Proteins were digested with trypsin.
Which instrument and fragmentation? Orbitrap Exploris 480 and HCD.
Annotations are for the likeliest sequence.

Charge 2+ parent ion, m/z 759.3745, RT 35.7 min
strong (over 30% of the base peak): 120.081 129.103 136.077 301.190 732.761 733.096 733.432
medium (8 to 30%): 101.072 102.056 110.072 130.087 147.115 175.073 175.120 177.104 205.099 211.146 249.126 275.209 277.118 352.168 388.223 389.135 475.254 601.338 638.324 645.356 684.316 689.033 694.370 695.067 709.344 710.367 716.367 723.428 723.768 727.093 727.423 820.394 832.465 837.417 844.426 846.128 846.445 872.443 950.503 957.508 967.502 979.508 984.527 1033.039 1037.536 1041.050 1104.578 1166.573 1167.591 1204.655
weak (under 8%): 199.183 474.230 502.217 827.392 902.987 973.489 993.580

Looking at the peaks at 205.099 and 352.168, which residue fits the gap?
The separation is 147.069, consistent with phenylalanine (F) at residue mass 147.068.

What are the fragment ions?
129.103 y1-H2O, 120.081 Imm-F, 136.077 Imm-Y, 301.190 y3, 1037.536 y10, 837.417 y8, 177.104 a2, 638.324 y6, 147.115 y1, 1166.573 y11, 950.503 y9, 475.254 y5, 101.072 Imm-Q, 388.223 y4, 130.087 y1-NH3, 205.099 b2, 352.168 b3, 820.394 y8-NH3, 102.056 Imm-E

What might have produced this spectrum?
GFFESLQAYSSPGK [near certain, 99%]

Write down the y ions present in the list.
y1, y3, y4, y5, y6, y8, y9, y10 and y11.

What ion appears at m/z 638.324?
Assignment for m/z 638.324: y6, i.e. the last 6 residues (YSSPGK), charge 1+.

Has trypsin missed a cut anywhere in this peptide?
None.

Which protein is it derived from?
ATPase (C3Y92_05965, A0A4P6HI36, Solidesulfovibrio carbinolicus), residues 920 to 933.